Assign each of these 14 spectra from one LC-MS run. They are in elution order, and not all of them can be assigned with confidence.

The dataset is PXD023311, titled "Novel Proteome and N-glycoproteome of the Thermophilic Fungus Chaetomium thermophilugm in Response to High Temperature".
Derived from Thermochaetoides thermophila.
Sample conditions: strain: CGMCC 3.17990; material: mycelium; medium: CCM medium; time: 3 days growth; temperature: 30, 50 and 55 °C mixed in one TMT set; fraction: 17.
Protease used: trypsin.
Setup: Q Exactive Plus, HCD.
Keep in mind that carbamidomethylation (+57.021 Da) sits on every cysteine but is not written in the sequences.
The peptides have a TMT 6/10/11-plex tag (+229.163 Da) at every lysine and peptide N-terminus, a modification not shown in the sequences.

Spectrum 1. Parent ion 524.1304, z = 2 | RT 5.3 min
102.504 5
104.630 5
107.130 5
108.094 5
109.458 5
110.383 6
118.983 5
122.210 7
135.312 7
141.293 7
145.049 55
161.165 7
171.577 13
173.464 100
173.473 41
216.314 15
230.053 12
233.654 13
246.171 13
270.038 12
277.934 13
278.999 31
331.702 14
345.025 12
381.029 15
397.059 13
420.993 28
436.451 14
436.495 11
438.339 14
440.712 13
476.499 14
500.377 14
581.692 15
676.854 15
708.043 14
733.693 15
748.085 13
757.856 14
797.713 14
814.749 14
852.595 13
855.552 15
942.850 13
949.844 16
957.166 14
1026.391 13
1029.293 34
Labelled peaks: nothing assigned
Sequence: not identified

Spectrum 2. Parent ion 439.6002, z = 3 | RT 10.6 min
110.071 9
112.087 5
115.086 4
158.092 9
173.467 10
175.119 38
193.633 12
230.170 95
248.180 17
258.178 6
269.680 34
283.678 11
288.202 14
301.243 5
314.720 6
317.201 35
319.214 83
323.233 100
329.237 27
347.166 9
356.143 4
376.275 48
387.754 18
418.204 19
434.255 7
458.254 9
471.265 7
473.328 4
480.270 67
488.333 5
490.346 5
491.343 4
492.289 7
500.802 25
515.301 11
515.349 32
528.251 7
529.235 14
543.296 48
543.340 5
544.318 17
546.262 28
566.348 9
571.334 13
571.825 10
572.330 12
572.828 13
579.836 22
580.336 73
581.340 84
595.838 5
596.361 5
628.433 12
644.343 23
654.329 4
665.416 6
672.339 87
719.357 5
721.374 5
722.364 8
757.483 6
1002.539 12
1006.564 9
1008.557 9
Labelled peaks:
376.275  y1 +K
323.233  y3²⁺ +IR
387.754  y4²⁺ +E
500.802  y6²⁺ +PE
317.201  b1 +S
543.296  b3 +PE
672.339  b4 +E
471.265  b6²⁺ +IR
515.349  y2-NH3
258.178  y2-NH3²⁺
628.433  y3-NH3
314.720  y3-NH3²⁺
492.289  y6-NH3²⁺
654.329  b4-H2O
515.301  a3
644.343  a4
356.143  int(PEE)
112.087  immonium R-NH3
230.170  cleaved tag
Sequence: SPEEIRK - low, 45%

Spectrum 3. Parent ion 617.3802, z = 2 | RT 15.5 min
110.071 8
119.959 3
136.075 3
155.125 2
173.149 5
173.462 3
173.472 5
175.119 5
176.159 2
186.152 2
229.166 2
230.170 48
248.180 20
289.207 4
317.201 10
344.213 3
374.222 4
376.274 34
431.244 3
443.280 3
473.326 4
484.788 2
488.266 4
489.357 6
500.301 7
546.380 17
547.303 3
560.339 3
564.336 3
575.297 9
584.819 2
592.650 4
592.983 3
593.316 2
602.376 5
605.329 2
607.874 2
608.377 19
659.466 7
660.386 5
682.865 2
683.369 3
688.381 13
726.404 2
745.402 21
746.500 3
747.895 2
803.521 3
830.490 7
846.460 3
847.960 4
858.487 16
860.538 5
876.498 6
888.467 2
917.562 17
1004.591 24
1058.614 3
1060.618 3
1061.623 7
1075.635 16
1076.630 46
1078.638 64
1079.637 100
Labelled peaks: nothing assigned
Sequence: no reliable match

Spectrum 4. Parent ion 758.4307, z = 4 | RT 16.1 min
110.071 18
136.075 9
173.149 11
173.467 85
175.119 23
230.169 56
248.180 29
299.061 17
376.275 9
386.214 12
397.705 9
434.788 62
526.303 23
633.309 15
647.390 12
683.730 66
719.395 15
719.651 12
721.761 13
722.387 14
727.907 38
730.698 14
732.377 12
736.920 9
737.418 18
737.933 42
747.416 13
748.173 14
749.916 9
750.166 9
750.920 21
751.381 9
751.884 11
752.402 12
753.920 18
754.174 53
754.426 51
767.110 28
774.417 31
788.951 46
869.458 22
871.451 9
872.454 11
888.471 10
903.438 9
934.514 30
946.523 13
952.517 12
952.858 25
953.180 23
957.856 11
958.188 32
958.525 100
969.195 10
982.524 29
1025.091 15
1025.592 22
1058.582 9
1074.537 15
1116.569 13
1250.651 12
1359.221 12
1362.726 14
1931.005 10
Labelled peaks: nothing assigned
Sequence: no confident match

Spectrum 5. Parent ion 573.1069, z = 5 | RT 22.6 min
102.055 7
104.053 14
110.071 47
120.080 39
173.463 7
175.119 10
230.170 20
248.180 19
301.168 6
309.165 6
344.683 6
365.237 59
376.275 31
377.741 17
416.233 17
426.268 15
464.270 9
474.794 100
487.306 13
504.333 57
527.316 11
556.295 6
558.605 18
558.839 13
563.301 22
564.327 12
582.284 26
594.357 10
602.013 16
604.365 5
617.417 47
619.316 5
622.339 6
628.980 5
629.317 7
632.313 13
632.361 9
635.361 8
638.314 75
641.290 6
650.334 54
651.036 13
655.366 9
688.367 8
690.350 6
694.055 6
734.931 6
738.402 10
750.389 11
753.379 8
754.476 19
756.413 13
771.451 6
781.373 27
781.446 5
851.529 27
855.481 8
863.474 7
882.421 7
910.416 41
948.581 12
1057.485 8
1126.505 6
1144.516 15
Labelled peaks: nothing assigned
Sequence: unassigned

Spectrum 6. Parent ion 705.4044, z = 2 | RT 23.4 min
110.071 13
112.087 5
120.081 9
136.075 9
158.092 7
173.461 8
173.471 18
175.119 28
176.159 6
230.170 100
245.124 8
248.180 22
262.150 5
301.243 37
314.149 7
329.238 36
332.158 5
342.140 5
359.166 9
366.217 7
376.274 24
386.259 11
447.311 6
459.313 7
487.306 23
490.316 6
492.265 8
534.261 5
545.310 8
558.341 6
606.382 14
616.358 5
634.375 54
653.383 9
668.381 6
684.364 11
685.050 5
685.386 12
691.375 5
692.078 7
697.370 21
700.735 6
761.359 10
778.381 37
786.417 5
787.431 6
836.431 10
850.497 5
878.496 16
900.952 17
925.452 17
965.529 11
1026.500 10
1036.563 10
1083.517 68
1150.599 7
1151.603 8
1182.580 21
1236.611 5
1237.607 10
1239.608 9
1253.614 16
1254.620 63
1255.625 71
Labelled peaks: nothing assigned
Sequence: none found
Several fragments fit a peptide of similar m/z: VGTFPFSANSR, 2+, precursor 706.38. Ions: y1 175.119, y2 262.150, b2 386.259, b3 487.306, y5 534.261, b4 634.375, y7 778.381, b6 878.496, y8 925.452, b7 965.529, y9 1026.500, b8 1036.563, y10 1083.517

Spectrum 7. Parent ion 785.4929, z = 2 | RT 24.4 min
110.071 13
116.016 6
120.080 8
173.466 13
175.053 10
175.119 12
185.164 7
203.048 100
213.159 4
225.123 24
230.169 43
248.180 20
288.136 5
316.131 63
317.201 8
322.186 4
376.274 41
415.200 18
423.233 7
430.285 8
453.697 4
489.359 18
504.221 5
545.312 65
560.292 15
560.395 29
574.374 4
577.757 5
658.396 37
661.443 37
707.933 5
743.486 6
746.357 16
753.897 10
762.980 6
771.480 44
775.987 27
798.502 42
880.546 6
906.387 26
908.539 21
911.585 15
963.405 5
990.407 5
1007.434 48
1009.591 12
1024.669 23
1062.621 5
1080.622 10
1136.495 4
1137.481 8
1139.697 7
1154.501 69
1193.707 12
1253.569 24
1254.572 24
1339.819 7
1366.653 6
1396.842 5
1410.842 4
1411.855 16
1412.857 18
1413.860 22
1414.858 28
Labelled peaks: nothing assigned
Sequence: no confident match
Several fragments fit a peptide of similar m/z: SLDLLHTAIK, 2+, precursor 784.99. Ions: y1 376.274, b2 430.285, y2 489.359, b3 545.312, y3 560.395, b4 658.396, y4 661.443, b5 771.480, y5 798.502, b6 908.539, y6 911.585, b7 1009.591, y7 1024.669, b8 1080.622, y8 1139.697, b9 1193.707

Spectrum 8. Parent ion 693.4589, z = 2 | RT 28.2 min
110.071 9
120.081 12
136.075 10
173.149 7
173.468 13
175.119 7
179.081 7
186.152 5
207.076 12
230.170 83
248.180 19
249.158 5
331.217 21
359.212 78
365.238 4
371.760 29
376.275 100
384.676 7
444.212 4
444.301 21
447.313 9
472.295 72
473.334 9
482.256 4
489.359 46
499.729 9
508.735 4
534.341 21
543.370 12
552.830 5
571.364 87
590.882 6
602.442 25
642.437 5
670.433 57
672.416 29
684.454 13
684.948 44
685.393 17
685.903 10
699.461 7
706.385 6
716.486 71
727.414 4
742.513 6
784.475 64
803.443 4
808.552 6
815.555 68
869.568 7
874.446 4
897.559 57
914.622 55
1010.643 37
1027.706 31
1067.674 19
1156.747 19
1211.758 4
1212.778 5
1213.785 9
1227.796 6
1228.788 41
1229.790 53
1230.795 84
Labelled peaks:
376.275  y1 +K
489.359  y2 +I
602.442  y3 +L
716.486  y4 +N
815.555  y5 +V
914.622  y6 +V
1027.706  y7 +I
359.212  b1 +E
472.295  b2 +I
571.364  b3 +V
670.433  b4 +V
784.475  b5 +N
897.559  b6 +L
1010.643  b7 +I
699.461  y4-NH3
331.217  a1
444.301  a2
543.370  a3
642.437  a4
869.568  a6
684.454  parent-H2O²⁺
684.948  parent-NH3²⁺
230.170  cleaved tag
Sequence: EIVVNLIK - high, 98%
Precursor mass error: -1.9 ppm | Intensity explained: 66% | Bonds covered: 7 of 7 | Source protein: Fatty acid synthase subunit beta (CTHT_0037750, G0S867) | Residues: 1241-1248

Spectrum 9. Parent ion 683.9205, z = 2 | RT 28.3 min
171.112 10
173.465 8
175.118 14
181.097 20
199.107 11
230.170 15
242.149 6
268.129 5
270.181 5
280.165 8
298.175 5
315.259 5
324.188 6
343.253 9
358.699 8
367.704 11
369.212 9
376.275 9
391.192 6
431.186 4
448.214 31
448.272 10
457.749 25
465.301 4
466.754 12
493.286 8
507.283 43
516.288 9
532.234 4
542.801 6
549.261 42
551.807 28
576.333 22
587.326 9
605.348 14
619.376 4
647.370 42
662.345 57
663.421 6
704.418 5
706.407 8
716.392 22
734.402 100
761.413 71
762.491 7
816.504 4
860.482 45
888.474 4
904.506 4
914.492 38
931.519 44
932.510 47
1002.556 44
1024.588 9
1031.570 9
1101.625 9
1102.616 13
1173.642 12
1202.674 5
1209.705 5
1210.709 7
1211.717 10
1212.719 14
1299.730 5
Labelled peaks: nothing assigned
Sequence: unknown

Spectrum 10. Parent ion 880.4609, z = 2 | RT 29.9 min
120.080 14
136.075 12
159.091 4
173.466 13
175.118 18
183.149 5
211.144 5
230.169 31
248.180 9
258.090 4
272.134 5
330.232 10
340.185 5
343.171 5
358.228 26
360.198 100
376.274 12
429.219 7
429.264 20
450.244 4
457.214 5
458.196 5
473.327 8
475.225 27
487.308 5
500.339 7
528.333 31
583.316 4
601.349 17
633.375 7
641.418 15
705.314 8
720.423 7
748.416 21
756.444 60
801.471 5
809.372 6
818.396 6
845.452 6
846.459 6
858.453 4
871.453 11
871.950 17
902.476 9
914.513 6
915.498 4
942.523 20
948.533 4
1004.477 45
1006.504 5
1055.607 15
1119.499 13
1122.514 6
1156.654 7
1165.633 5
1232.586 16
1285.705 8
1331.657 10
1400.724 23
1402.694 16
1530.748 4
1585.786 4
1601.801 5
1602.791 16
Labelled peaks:
175.118  y1 +R
475.225  y4 +NGE
1004.477  y9
1232.586  y11 +EV
528.333  b3 +GLQ
756.444  b5 +EV
942.523  b7 +EG
1285.705  b10 +MVL
1585.786  b13 +NGE
343.171  y3-H2O
457.214  y4-H2O
458.196  y4-NH3
429.219  y8-H2O²⁺
500.339  a3
914.513  a7
871.453  parent-H2O²⁺
871.950  parent-NH3²⁺
230.169  cleaved tag
Sequence: GLQEVEGMVLNGER - very low, 35%
Probable second peptide in the scan: SGINFPCYAFENQAETEGFAR, 3+, precursor 879.75. Ions: y4 450.244, b3 487.308, b4 601.349, b5 748.416, y7 809.372, y10 1122.514

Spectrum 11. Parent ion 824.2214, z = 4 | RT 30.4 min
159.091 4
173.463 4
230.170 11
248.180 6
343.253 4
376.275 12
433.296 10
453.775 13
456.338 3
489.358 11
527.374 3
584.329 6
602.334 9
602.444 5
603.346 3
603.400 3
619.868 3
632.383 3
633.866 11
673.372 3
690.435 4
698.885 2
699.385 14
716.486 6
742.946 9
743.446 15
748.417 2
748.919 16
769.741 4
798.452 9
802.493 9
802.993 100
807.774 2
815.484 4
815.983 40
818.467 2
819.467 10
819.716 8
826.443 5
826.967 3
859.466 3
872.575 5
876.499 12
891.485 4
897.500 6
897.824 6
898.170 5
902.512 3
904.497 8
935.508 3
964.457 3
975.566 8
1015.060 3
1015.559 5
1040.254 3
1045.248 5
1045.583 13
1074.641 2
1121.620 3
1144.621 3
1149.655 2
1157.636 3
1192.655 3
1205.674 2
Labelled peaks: nothing assigned
Sequence: no confident match

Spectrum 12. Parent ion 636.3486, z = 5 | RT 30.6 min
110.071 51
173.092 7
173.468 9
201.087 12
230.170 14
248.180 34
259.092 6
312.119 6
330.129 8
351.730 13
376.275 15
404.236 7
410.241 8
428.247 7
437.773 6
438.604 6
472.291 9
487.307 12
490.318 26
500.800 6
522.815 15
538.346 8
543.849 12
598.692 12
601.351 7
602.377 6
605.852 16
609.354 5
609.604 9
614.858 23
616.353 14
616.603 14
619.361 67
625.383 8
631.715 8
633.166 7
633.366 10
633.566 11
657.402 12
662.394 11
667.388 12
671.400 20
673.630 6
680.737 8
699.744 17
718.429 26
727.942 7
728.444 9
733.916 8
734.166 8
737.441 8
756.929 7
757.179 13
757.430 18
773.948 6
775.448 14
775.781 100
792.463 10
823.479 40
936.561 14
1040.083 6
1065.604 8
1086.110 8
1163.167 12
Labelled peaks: nothing assigned
Sequence: unassigned

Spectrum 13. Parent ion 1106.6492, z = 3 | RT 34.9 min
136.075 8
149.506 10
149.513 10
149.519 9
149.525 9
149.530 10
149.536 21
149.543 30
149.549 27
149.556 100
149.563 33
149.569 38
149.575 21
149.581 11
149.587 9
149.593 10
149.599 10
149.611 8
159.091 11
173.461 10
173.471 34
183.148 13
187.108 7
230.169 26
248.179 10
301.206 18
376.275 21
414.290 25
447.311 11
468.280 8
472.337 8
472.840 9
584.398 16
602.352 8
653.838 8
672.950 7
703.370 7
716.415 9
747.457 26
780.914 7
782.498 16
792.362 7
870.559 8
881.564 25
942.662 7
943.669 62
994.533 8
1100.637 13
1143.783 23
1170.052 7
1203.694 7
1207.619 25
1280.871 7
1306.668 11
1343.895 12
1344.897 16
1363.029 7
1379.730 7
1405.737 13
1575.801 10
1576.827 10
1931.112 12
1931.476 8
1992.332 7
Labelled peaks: nothing assigned
Sequence: unidentified

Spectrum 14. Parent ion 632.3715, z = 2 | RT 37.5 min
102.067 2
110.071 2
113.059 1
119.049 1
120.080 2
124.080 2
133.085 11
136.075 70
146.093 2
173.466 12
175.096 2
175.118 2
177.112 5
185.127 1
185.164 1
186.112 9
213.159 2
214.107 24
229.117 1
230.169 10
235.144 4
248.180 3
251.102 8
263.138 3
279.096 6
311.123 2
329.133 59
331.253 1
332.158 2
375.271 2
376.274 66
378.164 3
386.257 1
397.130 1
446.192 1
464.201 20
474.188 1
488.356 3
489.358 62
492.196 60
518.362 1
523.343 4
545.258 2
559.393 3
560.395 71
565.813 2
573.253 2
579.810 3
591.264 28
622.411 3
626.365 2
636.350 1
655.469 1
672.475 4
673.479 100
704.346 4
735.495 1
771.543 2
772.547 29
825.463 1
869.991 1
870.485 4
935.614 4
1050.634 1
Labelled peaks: nothing assigned
Sequence: no peptide assigned